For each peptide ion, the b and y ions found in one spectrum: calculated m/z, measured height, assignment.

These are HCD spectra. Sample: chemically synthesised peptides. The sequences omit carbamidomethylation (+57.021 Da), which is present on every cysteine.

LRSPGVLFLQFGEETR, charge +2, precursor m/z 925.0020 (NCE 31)
BEGIN PEAKS
1579.812 | 27 y14
1573.837 | 26 b14
1492.779 | 30 y13
1444.795 | 9 b13
1239.637 | 32 y10
1126.553 | 32 y9
1111.662 | 11 b10
983.604 | 25 b9
979.484 | 27 y8
870.520 | 22 b8
868.460 | 12 y15^2
837.946 | 7 b15^2
746.893 | 13 y13^2
738.342 | 13 y6
610.367 | 10 b6
591.273 | 12 y5
405.209 | 14 y3
357.224 | 34 b3
276.167 | 100 y2
270.192 | 42 b2
175.119 | 48 y1
END PEAKS

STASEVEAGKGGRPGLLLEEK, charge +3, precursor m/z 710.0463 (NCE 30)
BEGIN PEAKS
1168.668 | 10 y11
991.513 | 10 b20^2
970.526 | 95 y19^2
935.007 | 100 y18^2
926.992 | 29 b19^2
898.524 | 10 y8
891.491 | 48 y17^2
862.471 | 10 b18^2
826.970 | 76 y16^2
777.436 | 86 y15^2
712.915 | 38 y14^2
677.396 | 29 y13^2
648.885 | 5 y12^2
615.807 | 10 b13^2
584.838 | 14 y11^2
575.267 | 10 b6
476.199 | 10 b5
347.156 | 14 b4
276.155 | 29 y2
260.124 | 10 b3
189.087 | 38 b2
147.113 | 19 y1
END PEAKS

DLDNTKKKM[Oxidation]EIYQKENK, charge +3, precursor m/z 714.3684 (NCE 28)
BEGIN PEAKS
997.996 | 21 b16^2
956.993 | 100 y15^2
940.975 | 41 b15^2
922.499 | 18 y7
899.480 | 21 y14^2
842.459 | 26 y13^2
812.406 | 18 b13^2
809.415 | 44 y6
791.935 | 18 y12^2
748.377 | 15 b12^2
727.887 | 12 y11^2
666.845 | 44 b11^2
663.840 | 15 y10^2
646.352 | 21 y5
472.264 | 12 b8^2
390.198 | 12 y3
344.145 | 12 b3
261.156 | 50 y2
229.118 | 24 b2
147.113 | 15 y1
END PEAKS

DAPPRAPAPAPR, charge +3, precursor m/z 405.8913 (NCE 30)
BEGIN PEAKS
776.405 | 2 b8
679.389 | 5 y7
608.352 | 5 y6
515.301 | 100 y10^2
511.299 | 2 y5
466.775 | 78 y9^2
440.262 | 27 y4
418.248 | 5 y8^2
343.209 | 4 y3
272.172 | 6 y2
220.634 | 12 y4^2
187.071 | 8 b2
175.119 | 4 y1
END PEAKS

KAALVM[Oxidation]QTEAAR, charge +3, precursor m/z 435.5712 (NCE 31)
BEGIN PEAKS
822.377 | 2 y7
758.423 | 6 b7
675.342 | 45 y6
630.364 | 14 b6
547.283 | 68 y5
483.329 | 100 b5
446.236 | 77 y4
430.239 | 3 b8^2
411.692 | 4 y7^2
384.261 | 33 b4
317.193 | 48 y3
315.686 | 15 b6^2
274.145 | 2 y5^2
271.176 | 7 b3
246.156 | 12 y2
242.168 | 2 b5^2
200.139 | 3 b2
175.119 | 23 y1
END PEAKS

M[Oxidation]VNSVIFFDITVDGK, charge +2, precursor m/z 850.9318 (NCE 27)
BEGIN PEAKS
1553.821 | 2 y14
1454.753 | 32 y13
1340.710 | 21 y12
1253.678 | 19 y11
1182.586 | 2 b10
1154.609 | 100 y10
1041.525 | 69 y9
894.457 | 27 y8
807.407 | 2 b7
747.388 | 18 y7
660.339 | 13 b6
632.361 | 12 y6
547.254 | 16 b5
519.277 | 24 y5
448.186 | 22 b4
418.230 | 7 y4
361.154 | 37 b3
319.161 | 18 y3
247.111 | 48 b2
204.134 | 9 y2
147.113 | 3 y1
END PEAKS

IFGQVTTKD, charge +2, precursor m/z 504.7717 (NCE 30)
BEGIN PEAKS
895.452 | 56 y8
748.384 | 100 y7
691.362 | 5 y6
563.304 | 14 y5
545.308 | 2 b5
464.235 | 21 y4
448.230 | 7 y8^2
446.240 | 4 b4
363.187 | 11 y3
318.181 | 4 b3
262.140 | 10 y2
261.160 | 27 b2
END PEAKS

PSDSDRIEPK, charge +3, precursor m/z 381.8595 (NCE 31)
BEGIN PEAKS
900.406 | 9 b8
844.452 | 9 y7
658.279 | 4 b6
642.393 | 4 y5
523.759 | 34 y9^2
502.178 | 3 b5
486.292 | 3 y4
480.243 | 8 y8^2
450.707 | 18 b8^2
422.730 | 16 y7^2
386.185 | 6 b7^2
329.643 | 16 b6^2
321.700 | 5 y5^2
300.119 | 5 b3
244.166 | 100 y2
185.092 | 8 b2
147.113 | 30 y1
END PEAKS